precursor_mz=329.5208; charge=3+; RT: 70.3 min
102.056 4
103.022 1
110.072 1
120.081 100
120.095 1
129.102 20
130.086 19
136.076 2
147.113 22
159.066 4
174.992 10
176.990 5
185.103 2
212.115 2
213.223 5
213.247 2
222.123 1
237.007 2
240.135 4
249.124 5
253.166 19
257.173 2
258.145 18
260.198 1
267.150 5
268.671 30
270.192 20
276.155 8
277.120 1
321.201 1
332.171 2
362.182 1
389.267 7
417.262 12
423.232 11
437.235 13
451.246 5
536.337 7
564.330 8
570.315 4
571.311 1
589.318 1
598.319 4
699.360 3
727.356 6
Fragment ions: y1 +K at 147.113, y2 +E at 276.155, y3²⁺ +F at 212.115, y6²⁺ +RFF at 437.235, b2 +IR at 270.192, b3 +F at 417.262, b4 +F at 564.330, y1-H2O at 129.102, y1-NH3 at 130.086, y2-H2O at 258.145, b2-NH3 at 253.166, a3 at 389.267, a4 at 536.337, int FE-CO at 249.124, int FE at 277.120, int RFF at 451.246, int RFFF at 598.319, immonium E at 102.056, immonium F at 120.081
Best candidate: IRFFFEK
How sure: 0.99
Elemental formula: C50H71N11O10
Theoretical neutral mass: 985.5385 Da
Precursor error: +2.1 ppm
From protein: Phytanoyl-CoA dioxygenase domain-containing protein 1 (Phyhd1, Q9DB26)
Protein positions: 77-83

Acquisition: The biological source of the sample is Mus musculus. Sample conditions: strain: C57BL/10J; extract: SDS lysate, MED FASP LysC and trypsin digest. Proteins were subjected to digestion with trypsin. Which instrument and fragmentation? Q Exactive HF and HCD.